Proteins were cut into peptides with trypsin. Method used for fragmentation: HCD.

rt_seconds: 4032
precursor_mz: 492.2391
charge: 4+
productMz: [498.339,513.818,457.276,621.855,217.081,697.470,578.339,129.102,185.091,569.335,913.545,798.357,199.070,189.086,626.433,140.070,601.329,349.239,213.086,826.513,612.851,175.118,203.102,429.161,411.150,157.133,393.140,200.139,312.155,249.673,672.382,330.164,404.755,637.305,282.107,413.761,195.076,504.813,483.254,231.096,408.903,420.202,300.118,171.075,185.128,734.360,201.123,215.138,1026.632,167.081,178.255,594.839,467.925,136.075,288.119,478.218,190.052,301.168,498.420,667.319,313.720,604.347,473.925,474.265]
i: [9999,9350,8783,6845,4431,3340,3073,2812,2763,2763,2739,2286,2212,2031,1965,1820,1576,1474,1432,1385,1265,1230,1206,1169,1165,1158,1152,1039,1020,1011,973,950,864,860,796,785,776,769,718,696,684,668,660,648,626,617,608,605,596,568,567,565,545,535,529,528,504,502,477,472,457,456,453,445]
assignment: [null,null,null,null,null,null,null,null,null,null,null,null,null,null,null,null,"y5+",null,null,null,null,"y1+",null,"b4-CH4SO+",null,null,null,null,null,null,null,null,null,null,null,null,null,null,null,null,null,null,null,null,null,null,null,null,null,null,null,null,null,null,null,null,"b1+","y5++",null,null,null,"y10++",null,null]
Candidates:
* (+42.01)-M(+15.99)DTSHEIHDKIPDTLR, 0.90
Mods: acetylation on the N-terminus and oxidation on M1
Formula: C82H132N24O30S
Calculated mass: 1964.9262 Da
Backbone bonds with an ion: 4 of 15
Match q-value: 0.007
Probable co-eluting peptide: ETSELSEAKPLIR [z=3] - b2+ 231.096, y4+ 498.339, y5+ 626.433, y6+ 697.470, y7+ 826.513, y8+ 913.545, y9+ 1026.632